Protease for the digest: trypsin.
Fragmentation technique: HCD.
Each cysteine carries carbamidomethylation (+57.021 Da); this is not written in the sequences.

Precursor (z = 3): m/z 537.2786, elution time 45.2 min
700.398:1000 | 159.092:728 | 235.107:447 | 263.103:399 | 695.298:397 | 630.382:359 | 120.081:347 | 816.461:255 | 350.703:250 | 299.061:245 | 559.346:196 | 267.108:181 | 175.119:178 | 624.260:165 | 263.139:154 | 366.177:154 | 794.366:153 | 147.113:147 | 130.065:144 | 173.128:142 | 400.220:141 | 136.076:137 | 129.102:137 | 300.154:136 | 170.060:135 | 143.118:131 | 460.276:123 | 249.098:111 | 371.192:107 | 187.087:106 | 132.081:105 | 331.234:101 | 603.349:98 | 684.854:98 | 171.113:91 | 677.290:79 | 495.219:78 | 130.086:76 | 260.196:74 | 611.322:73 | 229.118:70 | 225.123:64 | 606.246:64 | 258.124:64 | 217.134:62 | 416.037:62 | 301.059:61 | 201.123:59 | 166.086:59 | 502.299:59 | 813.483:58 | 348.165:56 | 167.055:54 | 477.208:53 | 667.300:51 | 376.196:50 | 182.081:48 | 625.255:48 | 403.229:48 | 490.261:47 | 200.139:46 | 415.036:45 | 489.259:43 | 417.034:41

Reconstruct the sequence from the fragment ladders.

Neutral mass 1608.814 Da (precursor m/z 537.2786, 3+).

Start at 19.018 (water plus a proton) and follow the y series from the C-terminus:
y1 147.113: +128.095 = K
y2 260.196: +113.083 = L/I
y3 331.234: +71.038 = A
y4 460.276: +129.042 = E
y5 559.346: +99.070 = V
y6 630.382: +71.036 = A
y7 816.461: +186.079 = W
End of the y ladder to MH+: 793.36 = a gap that this step does not resolve

b fragments, read from the N-terminus, starting with one proton (1.007):
b2 267.108: +266.101 = a gap that may be E + H (this step gives no order)
b3 366.177: +99.069 = V
b4 495.219: +129.042 = E
b5 624.260: +129.041 = E
b6 695.298: +71.038 = A
b7 794.366: +99.068 = V

These singly charged ions give only part of the sequence: <266.101>VEEAVWAVEALK. L is written for L/I.

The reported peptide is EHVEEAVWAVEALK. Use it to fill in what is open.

The gap of 266.101 is EH, calculated 266.102.
Its calculated mass is 1608.815 Da, and the precursor gives 1608.814.

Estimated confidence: very high, 99%
Peak identities:
y1-H2O 129.10
y1-NH3 130.09
y1 147.11
immonium W 159.09
b2-H2O 249.10
y2 260.20
b2 267.11
int(EAV) 300.15
y3 331.23
b3-H2O 348.17
b3 366.18
int(AVEA) 371.19
y7-NH3++ 400.22
y4 460.28
b4-H2O 477.21
b4 495.22
y5 559.35
b5-H2O 606.25
b5 624.26
y6 630.38
a6 667.30
b6-H2O 677.29
b6 695.30
b7 794.37
y7 816.46